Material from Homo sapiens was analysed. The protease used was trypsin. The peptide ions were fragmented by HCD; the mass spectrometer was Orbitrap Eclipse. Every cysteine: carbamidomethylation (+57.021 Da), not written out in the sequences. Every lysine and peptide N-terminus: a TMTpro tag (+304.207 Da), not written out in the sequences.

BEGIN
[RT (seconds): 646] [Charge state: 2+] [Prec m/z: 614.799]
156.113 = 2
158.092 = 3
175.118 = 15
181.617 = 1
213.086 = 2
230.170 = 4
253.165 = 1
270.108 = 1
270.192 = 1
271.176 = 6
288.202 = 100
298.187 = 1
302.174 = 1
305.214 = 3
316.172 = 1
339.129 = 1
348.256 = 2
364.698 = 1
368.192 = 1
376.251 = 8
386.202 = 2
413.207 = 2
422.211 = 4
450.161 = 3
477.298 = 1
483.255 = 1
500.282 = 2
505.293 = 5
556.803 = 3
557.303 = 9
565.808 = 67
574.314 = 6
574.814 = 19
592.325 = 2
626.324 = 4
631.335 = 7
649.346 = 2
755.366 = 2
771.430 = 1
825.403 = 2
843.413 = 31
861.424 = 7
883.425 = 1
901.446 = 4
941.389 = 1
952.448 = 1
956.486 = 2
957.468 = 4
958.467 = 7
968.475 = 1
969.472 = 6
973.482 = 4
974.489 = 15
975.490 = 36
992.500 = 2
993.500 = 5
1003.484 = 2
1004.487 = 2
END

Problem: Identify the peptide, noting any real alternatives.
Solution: AES[Phospho]GPDLR - confident

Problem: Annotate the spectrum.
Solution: 175.118 is y1, 288.202 is y2, 500.282 is y4, 557.303 is y5, 376.251 is b1, 505.293 is b2, 941.389 is b6, 158.092 is y1-NH3, 270.192 is y2-H2O, 271.176 is y2-NH3, 386.202 is y3-NH3, 483.255 is y4-NH3, 626.324 is y6-H3PO4, 755.366 is y7-H3PO4, 574.314 is b3-H3PO4, 631.335 is b4-H3PO4, 843.413 is b6-H3PO4, 348.256 is a1, 477.298 is a2, 565.808 is precursor-H3PO4²⁺, 213.086 is internal-PD, 270.108 is internal-GPD, 305.214 is intact tag